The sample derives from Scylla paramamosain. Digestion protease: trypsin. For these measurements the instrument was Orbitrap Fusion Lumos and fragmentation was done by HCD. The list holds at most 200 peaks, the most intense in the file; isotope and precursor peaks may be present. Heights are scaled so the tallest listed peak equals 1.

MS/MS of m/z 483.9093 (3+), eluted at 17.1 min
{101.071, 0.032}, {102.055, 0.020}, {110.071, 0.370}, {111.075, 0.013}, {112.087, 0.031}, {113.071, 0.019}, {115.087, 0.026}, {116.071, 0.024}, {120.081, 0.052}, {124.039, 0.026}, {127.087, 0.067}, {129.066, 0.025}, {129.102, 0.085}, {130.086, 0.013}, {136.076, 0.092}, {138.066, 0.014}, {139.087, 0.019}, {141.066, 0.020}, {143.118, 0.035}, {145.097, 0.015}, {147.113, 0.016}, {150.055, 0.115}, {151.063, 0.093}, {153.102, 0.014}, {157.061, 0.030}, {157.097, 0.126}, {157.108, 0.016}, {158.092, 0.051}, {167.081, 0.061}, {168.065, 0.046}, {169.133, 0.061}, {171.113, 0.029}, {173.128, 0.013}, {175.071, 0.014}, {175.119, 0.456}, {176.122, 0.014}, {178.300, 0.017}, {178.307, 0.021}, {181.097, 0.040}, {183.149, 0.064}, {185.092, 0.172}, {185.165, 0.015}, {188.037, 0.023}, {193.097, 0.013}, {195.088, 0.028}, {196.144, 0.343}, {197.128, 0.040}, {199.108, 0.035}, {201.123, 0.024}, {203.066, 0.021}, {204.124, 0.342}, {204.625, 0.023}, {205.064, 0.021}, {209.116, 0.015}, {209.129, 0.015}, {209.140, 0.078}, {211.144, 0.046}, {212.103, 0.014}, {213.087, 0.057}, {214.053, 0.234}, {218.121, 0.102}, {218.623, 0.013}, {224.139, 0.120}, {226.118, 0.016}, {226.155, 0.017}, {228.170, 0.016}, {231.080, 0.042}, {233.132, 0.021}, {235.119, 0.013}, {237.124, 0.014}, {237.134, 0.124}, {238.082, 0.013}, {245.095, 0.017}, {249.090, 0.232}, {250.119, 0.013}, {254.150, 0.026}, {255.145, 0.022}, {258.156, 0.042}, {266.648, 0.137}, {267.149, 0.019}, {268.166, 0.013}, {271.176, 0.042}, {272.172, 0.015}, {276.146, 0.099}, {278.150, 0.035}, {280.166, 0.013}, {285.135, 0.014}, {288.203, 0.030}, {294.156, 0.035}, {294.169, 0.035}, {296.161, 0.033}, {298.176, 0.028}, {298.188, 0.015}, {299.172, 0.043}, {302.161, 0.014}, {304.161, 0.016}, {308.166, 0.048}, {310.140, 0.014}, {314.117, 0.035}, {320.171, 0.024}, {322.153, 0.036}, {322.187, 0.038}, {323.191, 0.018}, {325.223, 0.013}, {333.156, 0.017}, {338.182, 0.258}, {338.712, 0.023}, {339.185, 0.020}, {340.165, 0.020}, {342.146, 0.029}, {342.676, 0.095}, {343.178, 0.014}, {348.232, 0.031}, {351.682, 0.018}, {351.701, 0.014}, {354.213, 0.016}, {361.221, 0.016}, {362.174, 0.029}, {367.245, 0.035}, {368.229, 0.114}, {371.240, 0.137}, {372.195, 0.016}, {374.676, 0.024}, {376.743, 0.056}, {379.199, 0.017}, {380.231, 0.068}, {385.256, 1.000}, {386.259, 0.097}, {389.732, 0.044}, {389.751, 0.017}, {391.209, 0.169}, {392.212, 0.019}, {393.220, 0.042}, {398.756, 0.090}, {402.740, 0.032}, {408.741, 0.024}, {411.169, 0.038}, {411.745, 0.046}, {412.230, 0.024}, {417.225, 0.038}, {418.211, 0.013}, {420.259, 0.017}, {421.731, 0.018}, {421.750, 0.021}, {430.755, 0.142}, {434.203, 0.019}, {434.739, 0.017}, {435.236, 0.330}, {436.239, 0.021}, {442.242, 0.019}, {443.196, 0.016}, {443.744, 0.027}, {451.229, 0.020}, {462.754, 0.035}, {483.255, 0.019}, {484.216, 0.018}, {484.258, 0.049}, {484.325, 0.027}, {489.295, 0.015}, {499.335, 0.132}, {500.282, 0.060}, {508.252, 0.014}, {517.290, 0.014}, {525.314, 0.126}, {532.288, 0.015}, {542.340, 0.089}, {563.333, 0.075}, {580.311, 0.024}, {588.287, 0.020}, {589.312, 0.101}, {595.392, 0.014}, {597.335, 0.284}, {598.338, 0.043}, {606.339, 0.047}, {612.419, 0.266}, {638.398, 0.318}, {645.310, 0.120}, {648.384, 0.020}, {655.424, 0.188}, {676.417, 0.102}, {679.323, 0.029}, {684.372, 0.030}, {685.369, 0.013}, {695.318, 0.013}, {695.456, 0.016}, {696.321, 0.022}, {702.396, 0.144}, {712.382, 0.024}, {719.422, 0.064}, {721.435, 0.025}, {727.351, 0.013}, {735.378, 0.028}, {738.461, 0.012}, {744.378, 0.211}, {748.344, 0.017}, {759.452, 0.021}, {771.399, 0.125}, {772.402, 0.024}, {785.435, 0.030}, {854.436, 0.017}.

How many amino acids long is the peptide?
13 residues in total.

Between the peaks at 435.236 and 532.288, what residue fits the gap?
Observed difference: 97.052. Matching residue: proline (P). Residue mass: 97.053.

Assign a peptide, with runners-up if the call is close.
  HVTPPM(+15.99)SSPDPLR | 99%

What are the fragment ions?
| m/z | ion |
|---|---|
| 110.071 | H immonium |
| 111.075 | H immonium+i |
| 112.087 | R-NH3 immonium |
| 157.108 | y1-H2O |
| 158.092 | y1-NH3 |
| 175.119 | y1 |
| 176.122 | y1+i |
| 209.116 | b4-H2O^2 |
| 209.140 | a2 |
| 218.121 | b4^2 |
| 218.623 | b4^2+i |
| 237.134 | b2 |
| 266.648 | b5^2 |
| 267.149 | b5^2+i |
| 271.176 | y2-NH3 |
| 278.150 | int TPP-H2O |
| 280.166 | int VTP-H2O |
| 288.203 | y2 |
| 296.161 | int TPP |
| 298.176 | int VTP |
| 299.172 | y5^2 |
| 310.140 | int PDP |
| 320.171 | b3-H2O |
| 338.182 | b3 |
| 339.185 | b3+i |
| 340.165 | b6^2 |
| 342.146 | int PPM(+15.99) |
| 367.245 | y3-H2O |
| 368.229 | y3-NH3 |
| 374.676 | b7-H2O^2 |
| 385.256 | y3 |
| 386.259 | y3+i |
| 417.225 | b4-H2O |
| 435.236 | b4 |
| 436.239 | b4+i |
| 443.196 | int TPPM(+15.99) |
| 500.282 | y4 |
| 508.252 | y9^2 |
| 532.288 | b5 |
| 580.311 | y5-NH3 |
| 597.335 | y5 |
| 598.338 | y5+i |
| 679.323 | b6 |
| 684.372 | y6 |
| 685.369 | y6+i |
| 748.344 | b7-H2O |
| 771.399 | y7 |
| 772.402 | y7+i |
| 854.436 | y8-CH4SO |

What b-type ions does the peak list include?
b2, b3, b4, b5 and b6.